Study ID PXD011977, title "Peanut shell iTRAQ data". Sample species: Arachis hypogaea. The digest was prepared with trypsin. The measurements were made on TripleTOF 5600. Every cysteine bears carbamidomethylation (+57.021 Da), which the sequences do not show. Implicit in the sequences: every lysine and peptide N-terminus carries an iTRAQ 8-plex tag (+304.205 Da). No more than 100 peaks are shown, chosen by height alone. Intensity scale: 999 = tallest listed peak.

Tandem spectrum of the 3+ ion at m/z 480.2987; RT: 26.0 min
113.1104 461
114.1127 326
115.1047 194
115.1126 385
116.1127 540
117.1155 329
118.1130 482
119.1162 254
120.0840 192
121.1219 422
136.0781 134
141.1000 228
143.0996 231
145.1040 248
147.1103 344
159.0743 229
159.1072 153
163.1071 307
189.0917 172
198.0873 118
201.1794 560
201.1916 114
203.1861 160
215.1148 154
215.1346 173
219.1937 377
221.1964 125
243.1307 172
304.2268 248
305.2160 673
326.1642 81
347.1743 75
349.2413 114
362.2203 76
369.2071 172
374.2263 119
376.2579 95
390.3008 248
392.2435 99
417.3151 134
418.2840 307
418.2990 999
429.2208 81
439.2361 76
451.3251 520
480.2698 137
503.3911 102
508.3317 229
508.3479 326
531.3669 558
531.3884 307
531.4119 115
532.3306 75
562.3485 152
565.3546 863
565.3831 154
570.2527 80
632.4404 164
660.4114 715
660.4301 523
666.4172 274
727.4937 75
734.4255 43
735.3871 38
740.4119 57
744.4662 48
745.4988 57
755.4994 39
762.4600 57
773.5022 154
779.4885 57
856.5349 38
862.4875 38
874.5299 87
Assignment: IIEITGGK
Certainty: 0.80
Alternatives: LLEITGGK (0.20)
Annotated peaks (top candidate): {"113.1104": "reporter ion", "114.1127": "reporter ion", "115.1047": "reporter ion", "115.1126": "reporter ion", "116.1127": "reporter ion", "117.1155": "reporter ion", "118.1130": "reporter ion", "119.1162": "reporter ion", "121.1219": "reporter ion", "305.2160": "cleaved tag", "390.3008": "a1+", "418.2990": "b1+", "451.3251": "y1+", "503.3911": "a2+", "508.3317": "y2+", "531.3884": "b2+", "565.3546": "y3+", "632.4404": "a3+", "660.4301": "b3+", "666.4172": "y4+", "755.4994": "b4-H2O+", "762.4600": "y5-NH3+", "773.5022": "b4+", "779.4885": "y5+", "856.5349": "b5-H2O+"}